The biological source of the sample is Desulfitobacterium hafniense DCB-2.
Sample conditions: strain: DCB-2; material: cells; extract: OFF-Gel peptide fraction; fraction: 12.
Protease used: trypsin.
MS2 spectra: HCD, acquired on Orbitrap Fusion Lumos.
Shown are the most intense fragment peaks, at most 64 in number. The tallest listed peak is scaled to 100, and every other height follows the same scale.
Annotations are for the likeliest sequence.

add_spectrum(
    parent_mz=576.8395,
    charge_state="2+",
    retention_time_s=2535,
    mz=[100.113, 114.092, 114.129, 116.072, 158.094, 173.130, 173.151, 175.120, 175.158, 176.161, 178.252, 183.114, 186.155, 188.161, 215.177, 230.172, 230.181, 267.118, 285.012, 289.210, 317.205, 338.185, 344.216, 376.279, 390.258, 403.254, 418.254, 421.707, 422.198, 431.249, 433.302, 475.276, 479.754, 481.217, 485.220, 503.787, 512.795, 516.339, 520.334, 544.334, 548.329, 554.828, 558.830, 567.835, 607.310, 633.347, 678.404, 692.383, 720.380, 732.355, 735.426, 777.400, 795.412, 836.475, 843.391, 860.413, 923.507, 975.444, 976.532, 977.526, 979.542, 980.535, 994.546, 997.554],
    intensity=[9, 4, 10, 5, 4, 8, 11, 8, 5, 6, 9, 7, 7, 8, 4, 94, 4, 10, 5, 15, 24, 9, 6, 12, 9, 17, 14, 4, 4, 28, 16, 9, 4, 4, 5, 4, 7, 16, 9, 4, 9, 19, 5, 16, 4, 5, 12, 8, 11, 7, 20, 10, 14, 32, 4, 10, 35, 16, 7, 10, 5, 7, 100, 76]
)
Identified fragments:
- 376.279: y1
- 433.302: y2
- 520.334: y3
- 678.404: y5
- 735.426: y6
- 836.475: y7
- 317.205: b1
- 418.254: b2
- 475.276: b3
- 633.347: b5
- 720.380: b6
- 777.400: b7
- 289.210: a1
- 390.258: a2
- 692.383: a6
- 567.835: precursor-H2O++
- 230.172: tag ion
Best hit: (+229.16)-STGTGSGK(+229.16)
Certainty: 99%
Calculated monoisotopic mass: 1151.6552 Da; Error: +8.0 ppm; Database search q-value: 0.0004; Protein: DEAD/DEAH box helicase domain protein (Dhaf_0631, B8FV51); Protein positions: 118-125; Species: Desulfitobacterium hafniense; Measured neutral mass: 1151.664 Da; Termini: one end was not made by the enzyme; Residues the ladder does not order: T4-G5